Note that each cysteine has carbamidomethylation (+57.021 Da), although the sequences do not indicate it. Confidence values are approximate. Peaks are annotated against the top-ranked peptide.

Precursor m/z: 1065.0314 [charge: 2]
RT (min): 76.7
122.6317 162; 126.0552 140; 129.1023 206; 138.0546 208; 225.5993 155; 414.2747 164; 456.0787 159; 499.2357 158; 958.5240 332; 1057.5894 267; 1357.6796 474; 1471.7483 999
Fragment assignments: y1-H2O at 129.1023; y4 at 414.2747; y10 at 958.5240; y11 at 1057.5894; y14 at 1357.6796; y15 at 1471.7483
Best hit: ENGPFINGNEVSAADLSLGPK [fairly confident]
Formula: C92H145N25O33
Theoretical neutral mass: 2128.0437 Da
Matched intensity: 71%
Neutral mass: 2128.048 Da

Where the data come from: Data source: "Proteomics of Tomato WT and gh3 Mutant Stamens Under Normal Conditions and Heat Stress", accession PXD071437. The origin of the sample is Solanum lycopersicum. Proteomes of tomato Micro-Tom wild type and gh3 mutant stamens are compared. Stamens from 10 mm buds were sampled under normal conditions and after 5 days of heat stress. The design tests genotype and heat effects. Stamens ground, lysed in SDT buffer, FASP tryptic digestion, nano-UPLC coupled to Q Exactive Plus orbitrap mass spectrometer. The sample: strain: Micro-Tom; material: stamens from 10 mm floral buds. For digestion, trypsin was used.